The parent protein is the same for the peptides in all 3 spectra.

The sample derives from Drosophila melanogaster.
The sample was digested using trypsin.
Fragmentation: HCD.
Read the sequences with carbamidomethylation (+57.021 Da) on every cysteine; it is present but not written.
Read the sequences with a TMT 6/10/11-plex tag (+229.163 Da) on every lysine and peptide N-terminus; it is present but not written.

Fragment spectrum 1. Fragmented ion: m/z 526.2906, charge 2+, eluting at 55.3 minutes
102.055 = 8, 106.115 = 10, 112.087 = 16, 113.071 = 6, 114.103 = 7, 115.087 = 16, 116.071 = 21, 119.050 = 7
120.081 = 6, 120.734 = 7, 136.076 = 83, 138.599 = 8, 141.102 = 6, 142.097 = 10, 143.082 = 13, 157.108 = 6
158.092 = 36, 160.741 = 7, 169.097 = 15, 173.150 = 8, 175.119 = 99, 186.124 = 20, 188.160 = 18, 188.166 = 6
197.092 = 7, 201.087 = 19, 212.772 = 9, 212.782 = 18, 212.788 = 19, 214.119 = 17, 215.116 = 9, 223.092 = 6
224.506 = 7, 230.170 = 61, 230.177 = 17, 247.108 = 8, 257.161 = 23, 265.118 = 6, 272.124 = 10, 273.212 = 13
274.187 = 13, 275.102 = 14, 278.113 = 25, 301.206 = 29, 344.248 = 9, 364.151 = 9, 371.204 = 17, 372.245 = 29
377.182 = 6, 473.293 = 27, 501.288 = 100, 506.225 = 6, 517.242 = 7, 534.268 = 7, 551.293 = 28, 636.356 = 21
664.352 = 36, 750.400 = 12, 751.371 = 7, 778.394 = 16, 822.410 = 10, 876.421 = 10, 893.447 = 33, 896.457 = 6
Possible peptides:
#1 AAEYNVR: high, 99%
Peak labels: 175.119 y1, 274.187 y2, 551.293 y4, 751.371 y6, 301.206 b1, 372.245 b2, 501.288 b3, 664.352 b4, 778.394 b5, 157.108 y1-H2O, 158.092 y1-NH3, 257.161 y2-NH3, 371.204 y3-NH3, 534.268 y4-NH3, 273.212 a1, 344.248 a2, 473.293 a3, 636.356 a4, 750.400 a5, 186.124 int NV-CO, 201.087 int AE, 214.119 int NV, 278.113 int YN, 364.151 int AEY, 377.182 int YNV, 506.225 int EYNV, 102.055 imm. E, 112.087 imm. R-NH3, 136.076 imm. Y, 230.170 intact tag

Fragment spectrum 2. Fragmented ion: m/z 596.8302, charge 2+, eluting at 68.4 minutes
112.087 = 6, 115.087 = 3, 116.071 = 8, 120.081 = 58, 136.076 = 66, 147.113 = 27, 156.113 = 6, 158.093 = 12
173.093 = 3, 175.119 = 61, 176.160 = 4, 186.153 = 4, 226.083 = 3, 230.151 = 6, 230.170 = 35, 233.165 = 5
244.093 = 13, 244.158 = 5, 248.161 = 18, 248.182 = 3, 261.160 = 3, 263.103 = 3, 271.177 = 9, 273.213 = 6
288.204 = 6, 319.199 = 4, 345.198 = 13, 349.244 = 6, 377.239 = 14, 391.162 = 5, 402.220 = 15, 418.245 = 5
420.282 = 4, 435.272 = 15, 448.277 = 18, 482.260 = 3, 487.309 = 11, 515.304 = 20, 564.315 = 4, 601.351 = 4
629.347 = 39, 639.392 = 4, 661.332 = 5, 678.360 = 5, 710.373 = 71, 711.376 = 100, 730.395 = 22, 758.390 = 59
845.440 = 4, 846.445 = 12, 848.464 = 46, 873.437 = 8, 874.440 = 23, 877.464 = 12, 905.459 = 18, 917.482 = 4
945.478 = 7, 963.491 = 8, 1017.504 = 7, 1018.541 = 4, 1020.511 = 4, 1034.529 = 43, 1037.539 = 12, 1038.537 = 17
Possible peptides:
#1 DGINEFLR: high, 99%
Peak labels: 175.119 y1, 288.204 y2, 435.272 y3, 564.315 y4, 678.360 y5, 848.464 y7, 345.198 b1, 402.220 b2, 515.304 b3, 629.347 b4, 758.390 b5, 905.459 b6, 1018.541 b7, 158.093 y1-NH3, 271.177 y2-NH3, 418.245 y3-NH3, 661.332 y5-NH3, 487.309 a3, 601.351 a4, 730.395 a5, 877.464 a6, 391.162 int NEF, 112.087 imm. R-NH3, 120.081 imm. F, 230.170 intact tag

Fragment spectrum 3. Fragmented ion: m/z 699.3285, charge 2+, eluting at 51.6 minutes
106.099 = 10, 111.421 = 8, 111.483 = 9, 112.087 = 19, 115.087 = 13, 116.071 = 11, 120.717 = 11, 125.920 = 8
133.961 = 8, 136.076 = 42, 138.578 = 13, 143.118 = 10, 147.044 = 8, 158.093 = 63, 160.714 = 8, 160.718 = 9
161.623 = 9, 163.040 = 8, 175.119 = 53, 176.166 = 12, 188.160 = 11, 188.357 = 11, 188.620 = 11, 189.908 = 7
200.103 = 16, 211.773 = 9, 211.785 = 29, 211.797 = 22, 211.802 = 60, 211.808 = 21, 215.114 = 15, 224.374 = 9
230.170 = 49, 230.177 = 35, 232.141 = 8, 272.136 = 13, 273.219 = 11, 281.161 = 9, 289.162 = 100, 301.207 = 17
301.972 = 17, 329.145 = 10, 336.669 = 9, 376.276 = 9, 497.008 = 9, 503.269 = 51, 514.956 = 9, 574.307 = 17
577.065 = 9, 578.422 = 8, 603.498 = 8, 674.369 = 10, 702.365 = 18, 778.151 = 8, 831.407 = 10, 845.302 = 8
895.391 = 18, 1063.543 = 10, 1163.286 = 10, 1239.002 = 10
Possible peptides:
#1 ASDAQEYDGGR: high, 99%
Peak labels: 175.119 y1, 232.141 y2, 289.162 y3, 895.391 y8, 301.207 b1, 503.269 b3, 574.307 b4, 702.365 b5, 831.407 b6, 158.093 y1-NH3, 215.114 y2-NH3, 272.136 y3-NH3, 674.369 a5, 200.103 int AQ, 329.145 int AQE, 112.087 imm. R-NH3, 136.076 imm. Y, 230.170 intact tag

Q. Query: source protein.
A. Protein disulfide-isomerase A6 homolog (CaBP1, Q9V438).

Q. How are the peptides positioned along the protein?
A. AAEYNVR (221-227), ASDAQEYDGGR (242-252), DGINEFLR (375-382).

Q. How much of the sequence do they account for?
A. Coverage: 26 of 433 residues, 6%.